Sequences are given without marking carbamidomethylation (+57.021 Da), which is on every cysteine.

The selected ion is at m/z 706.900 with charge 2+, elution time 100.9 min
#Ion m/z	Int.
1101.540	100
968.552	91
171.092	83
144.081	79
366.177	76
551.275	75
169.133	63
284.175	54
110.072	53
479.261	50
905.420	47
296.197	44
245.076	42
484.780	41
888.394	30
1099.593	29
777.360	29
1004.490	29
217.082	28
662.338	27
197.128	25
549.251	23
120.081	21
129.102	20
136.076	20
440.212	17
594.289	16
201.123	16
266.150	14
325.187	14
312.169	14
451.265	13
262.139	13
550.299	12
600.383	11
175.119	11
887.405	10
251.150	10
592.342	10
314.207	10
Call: VTIMPK(+27.99)DIQLAR
How sure: tentative
Neutral mass: 1411.785 Da
Identified fragments:
- 175.119: y1
- 201.123: b2
- 296.197: b3-H2O
- 314.207: b3
- 484.780: y8++
- 550.299: y9++
- 600.383: y5
- 968.552: y8
- 1099.593: y9

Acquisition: Source species: Mus musculus. Recorded for this sample: genotype: wild type; material: intestine; extract: integral membrane fraction (carbonate-extracted); time: adult. Protein cleavage by trypsin.